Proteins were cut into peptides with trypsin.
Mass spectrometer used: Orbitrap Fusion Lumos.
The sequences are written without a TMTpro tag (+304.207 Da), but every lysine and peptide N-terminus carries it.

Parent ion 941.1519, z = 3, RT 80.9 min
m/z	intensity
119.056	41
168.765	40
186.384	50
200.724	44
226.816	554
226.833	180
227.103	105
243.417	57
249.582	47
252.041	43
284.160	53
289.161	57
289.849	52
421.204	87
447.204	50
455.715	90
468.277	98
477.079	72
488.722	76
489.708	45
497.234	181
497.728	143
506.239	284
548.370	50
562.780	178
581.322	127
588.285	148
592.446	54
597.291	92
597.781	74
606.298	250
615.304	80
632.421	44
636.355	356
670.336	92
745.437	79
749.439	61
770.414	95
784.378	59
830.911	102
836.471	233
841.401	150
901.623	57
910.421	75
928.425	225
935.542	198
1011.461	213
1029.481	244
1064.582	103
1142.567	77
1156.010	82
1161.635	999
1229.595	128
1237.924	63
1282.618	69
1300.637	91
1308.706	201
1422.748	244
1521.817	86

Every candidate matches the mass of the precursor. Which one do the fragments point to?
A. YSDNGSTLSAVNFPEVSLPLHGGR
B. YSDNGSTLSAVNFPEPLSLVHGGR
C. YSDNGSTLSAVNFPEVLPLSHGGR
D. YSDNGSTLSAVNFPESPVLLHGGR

Answer: A
Matches (b and y ions) = 20 for A, 17 for B, 18 for C and 17 for D.

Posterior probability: 99%
Ion assignments: [(227.103, "internal PE"), (289.161, "y3"), (468.277, "b1"), (581.322, "y11(2+)"), (636.355, "y6"), (670.336, "b3"), (749.439, "y7"), (784.378, "b4"), (836.471, "y8"), (841.401, "b5"), (910.421, "b6-H2O"), (928.425, "b6"), (935.542, "y9"), (1011.461, "b7-H2O"), (1029.481, "b7"), (1064.582, "y10"), (1142.567, "b8"), (1161.635, "y11"), (1229.595, "b9"), (1282.618, "b10-H2O"), (1300.637, "b10"), (1308.706, "y12"), (1422.748, "y13"), (1521.817, "y14")]